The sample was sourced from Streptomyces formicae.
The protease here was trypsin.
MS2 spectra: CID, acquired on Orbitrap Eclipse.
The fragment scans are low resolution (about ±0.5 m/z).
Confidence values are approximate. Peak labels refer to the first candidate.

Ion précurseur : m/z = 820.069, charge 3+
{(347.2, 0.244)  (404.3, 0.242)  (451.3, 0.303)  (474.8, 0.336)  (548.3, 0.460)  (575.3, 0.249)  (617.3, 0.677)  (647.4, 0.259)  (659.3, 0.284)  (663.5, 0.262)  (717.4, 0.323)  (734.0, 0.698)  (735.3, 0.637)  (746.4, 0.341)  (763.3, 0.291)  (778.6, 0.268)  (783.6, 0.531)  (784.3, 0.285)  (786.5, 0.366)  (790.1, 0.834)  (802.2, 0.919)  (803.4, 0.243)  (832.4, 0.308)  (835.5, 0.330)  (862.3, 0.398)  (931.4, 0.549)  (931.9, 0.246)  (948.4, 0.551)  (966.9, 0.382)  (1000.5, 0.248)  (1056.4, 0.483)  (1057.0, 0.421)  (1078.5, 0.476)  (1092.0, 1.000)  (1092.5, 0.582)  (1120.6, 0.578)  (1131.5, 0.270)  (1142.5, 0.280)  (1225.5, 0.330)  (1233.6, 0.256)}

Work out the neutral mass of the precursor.
2457.185 Da = 3 × (m/z − 1.00728).

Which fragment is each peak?
347.2 y3 +ATR; 575.3 y5 +DL; 735.3 y6 +C[Carbamidomethyl]; 1078.5 y9 +DEV; 1225.5 y10 +F; 404.3 b1 +[TMTpro]-V; 663.5 b4 +MGA; 835.5 b6 +DG; 948.4 b7 +I; 1120.6 b9 +GD; 1233.6 b10 +L; 617.3 b10^2; 862.3 b14^2; 1056.4 b17^2 +C[Carbamidomethyl]DL; 1092.0 b18^2 +A; 1142.5 b19^2 +T

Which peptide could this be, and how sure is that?
[TMTpro]-VMGADGIGDLFDEVC[Carbamidomethyl]DLATR, 99%

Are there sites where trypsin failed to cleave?
Zero missed sites.